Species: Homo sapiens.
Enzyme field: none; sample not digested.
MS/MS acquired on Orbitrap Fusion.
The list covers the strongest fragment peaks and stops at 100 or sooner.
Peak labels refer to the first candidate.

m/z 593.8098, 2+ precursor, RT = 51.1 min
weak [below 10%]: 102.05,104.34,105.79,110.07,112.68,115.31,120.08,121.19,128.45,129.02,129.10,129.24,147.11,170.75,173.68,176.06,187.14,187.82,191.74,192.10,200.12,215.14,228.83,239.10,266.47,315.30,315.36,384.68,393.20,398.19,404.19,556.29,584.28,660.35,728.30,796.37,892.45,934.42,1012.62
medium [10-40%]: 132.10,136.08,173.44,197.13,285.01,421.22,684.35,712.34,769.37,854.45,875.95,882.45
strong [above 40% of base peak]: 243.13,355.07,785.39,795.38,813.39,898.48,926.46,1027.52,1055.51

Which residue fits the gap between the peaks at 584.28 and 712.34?
A difference of 128.06 is observed; it matches glutamine (Q), residue mass 128.06.

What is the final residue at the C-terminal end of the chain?
The residue is leucine or isoleucine (L/I).

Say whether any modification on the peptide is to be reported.
None.

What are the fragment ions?
898.48 -> a(7) | 813.39 -> b(6) | 243.13 -> y(2)-18 | 785.39 -> a(6) | 795.38 -> b(6)-18 | 1055.51 -> b(8) | 1027.52 -> a(8) | 926.46 -> b(7) | 712.34 -> b(5) | 132.10 -> y(1) | 136.08 -> immonium Y | 197.13 -> TL-18 internal | 421.22 -> b(3) | 684.35 -> a(5) | 556.29 -> a(4) | 187.14 -> TL-28 internal | 215.14 -> TL internal | 796.37 -> b(6)-17 | 404.19 -> b(3)-17 | 584.28 -> b(4) | 398.19 -> b(6)-18^2+ | 102.05 -> immonium E

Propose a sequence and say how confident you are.
YTRYQTLEL (very strong)